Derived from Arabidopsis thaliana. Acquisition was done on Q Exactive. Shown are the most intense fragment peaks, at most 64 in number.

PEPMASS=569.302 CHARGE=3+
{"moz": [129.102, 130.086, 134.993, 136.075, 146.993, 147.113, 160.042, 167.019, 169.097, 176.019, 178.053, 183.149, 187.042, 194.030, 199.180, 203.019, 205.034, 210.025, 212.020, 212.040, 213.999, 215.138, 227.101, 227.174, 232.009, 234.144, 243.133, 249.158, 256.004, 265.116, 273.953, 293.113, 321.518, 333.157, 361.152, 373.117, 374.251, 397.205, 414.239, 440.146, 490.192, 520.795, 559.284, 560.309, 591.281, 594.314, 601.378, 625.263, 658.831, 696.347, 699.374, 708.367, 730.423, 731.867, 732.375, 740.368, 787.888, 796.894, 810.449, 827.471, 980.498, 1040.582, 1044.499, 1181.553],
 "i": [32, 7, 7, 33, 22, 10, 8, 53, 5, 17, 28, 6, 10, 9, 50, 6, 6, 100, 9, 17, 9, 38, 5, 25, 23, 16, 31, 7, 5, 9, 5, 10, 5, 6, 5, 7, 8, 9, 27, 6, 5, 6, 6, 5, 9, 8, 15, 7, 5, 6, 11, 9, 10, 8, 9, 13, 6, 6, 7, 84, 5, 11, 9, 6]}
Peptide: ILYEM[Oxidation]GGVPENIARK
Certainty: 99%
PTMs: oxidation on M5
Calculated mass: 1704.8869 Da
Explained intensity: 39%
Protein's organism: Arabidopsis thaliana
Measured neutral mass: 1704.884 Da
Order not fixed by the main ion series: G6-V8, N11-I12, A13-R14
Fragment matches:
m/z 129.10: y1-H2O
m/z 130.09: y1-NH3
m/z 136.08: imm(Y)
m/z 147.11: y1
m/z 199.18: a2
m/z 227.17: b2
m/z 361.15: M[Oxidation]GGV internal
m/z 374.25: y3
m/z 414.24: y7^2+
m/z 440.15: YEM[Oxidation] internal
m/z 520.80: y10^2+
m/z 594.31: y11^2+
m/z 601.38: y5
m/z 658.83: y12^2+
m/z 708.37: y13-CH4SO^2+
m/z 730.42: y6
m/z 740.37: y13^2+
m/z 810.45: y7-NH3
m/z 827.47: y7
m/z 1040.58: y10